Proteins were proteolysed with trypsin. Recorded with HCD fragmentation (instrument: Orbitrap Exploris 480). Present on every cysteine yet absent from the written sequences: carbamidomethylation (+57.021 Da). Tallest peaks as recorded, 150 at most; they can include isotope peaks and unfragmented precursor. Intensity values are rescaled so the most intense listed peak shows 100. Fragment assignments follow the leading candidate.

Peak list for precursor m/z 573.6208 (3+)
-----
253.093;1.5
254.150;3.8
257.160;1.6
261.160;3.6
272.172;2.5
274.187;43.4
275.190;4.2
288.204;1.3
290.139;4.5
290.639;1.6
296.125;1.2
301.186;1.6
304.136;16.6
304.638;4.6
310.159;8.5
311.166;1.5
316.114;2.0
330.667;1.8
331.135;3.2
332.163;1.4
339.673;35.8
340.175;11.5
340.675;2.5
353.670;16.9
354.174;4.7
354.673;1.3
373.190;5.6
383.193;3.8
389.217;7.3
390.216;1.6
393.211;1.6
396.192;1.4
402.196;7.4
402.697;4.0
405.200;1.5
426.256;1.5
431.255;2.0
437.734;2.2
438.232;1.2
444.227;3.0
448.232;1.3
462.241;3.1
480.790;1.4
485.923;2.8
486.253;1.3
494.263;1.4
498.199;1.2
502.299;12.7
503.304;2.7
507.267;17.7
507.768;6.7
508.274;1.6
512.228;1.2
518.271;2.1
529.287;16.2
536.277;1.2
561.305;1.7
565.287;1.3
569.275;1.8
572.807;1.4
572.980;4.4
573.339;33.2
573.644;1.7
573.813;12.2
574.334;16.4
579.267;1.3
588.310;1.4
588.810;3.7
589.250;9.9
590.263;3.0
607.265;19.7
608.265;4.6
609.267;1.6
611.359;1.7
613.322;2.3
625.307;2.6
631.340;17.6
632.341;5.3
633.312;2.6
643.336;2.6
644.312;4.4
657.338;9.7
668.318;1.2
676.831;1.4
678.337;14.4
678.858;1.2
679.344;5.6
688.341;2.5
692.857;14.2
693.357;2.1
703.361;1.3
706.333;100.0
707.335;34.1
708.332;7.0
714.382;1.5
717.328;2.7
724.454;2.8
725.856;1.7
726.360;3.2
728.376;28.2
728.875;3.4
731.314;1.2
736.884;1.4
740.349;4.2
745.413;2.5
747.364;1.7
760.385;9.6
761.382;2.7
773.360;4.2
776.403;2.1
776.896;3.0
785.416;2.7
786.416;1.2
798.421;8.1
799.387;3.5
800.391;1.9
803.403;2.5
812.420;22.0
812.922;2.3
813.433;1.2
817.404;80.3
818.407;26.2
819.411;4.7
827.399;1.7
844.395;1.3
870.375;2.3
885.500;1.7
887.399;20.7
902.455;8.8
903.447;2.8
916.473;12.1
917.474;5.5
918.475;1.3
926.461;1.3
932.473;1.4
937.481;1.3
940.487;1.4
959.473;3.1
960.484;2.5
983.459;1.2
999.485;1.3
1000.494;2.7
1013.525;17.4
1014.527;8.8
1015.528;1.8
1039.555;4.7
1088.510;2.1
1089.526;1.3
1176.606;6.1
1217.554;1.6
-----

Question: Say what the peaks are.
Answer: 274.187 is y2 +VR, 389.217 is y3 +D, 502.299 is y4 +L, 631.340 is y5 +E, 760.385 is y6 +E, 817.404 is y7 +G, 916.473 is y8 +V, 1013.525 is y9 +P, 507.267 is y9^2+, 253.093 is b2 +HD, 607.265 is b3 +K[+226.0776], 304.136 is b3^2+, 706.333 is b4 +V, 353.670 is b4^2+, 402.196 is b5^2+ +P, 902.455 is b6 +V, 959.473 is b7 +G, 1088.510 is b8 +E, 1217.554 is b9 +E, 257.160 is y2-NH3, 799.387 is y7-H2O, 589.250 is b3-H2O, 579.267 is a3, 678.337 is a4, 254.150 is int(PVG), 316.114 is int(GEE), 383.193 is int(PVGE), 569.275 is int(DK[+226.0776]V), 275.190 is y2 isotope, 304.638 is b3^2+ isotope, 354.174 is b4^2+ isotope, 354.673 is b4^2+ 2nd isotope, 402.697 is b5^2+ isotope, 503.304 is y4 isotope, 507.768 is y9^2+ isotope, 508.274 is y9^2+ 2nd isotope, 608.265 is b3 isotope, 609.267 is b3 2nd isotope, 632.341 is y5 isotope, 679.344 is a4 isotope, 707.335 is b4 isotope, 761.382 is y6 isotope, 800.391 is y7-H2O isotope, 818.407 is y7 isotope, 819.411 is y7 2nd isotope, 917.474 is y8 isotope, 918.475 is y8 2nd isotope, 960.484 is b7 isotope, 1014.527 is y9 isotope, 1015.528 is y9 2nd isotope

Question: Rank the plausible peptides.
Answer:
1. HDK[+226.0776]VPVGEELDVR (prob. 0.90)